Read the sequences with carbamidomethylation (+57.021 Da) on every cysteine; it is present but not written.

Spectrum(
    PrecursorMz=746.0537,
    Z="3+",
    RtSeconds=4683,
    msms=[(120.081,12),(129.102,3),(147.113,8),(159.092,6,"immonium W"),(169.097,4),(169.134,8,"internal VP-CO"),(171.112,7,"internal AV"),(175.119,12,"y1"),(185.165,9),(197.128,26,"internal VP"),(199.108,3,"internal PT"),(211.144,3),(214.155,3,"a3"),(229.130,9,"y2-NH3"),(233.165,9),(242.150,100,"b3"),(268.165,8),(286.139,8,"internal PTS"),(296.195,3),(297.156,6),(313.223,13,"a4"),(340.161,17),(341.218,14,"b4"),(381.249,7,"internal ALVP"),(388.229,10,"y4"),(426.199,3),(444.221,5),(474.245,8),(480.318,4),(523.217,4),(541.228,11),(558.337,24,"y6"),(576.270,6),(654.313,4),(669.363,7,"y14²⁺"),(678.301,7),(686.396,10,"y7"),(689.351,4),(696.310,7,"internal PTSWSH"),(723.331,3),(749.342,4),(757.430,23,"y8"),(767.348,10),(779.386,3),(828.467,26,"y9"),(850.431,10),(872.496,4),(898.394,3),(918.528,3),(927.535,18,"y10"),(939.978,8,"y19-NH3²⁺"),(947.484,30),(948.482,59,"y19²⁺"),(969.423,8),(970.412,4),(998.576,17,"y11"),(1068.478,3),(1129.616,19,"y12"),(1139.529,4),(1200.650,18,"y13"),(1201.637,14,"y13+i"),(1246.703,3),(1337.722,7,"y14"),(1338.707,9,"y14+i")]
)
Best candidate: GALVPTSWSHAMAVAAQGLAAAR
P(correct): 90%
Also possible: none in contention
Monoisotopic mass: 2235.1583 Da; Precursor mass error: -8.5 ppm; Intensity explained: 68%; Cleavages seen: 13 of 22; Source protein: NADH-quinone oxidoreductase subunit G (nuoG, P9WIV9); Protein's organism: Mycobacterium tuberculosis; Measured neutral mass: 2235.139 Da; Order not fixed by the main ion series: G1-L3, P5-S9, G18-L19

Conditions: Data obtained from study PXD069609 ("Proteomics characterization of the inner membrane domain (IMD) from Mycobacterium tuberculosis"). The specimen is from Mycobacterium tuberculosis TBR27. The sample: material: inner membrane domain fraction; medium: Middlebrook 7H9 with OADC. Protein digestion was performed with trypsin. Instrument for these spectra: Q Exactive.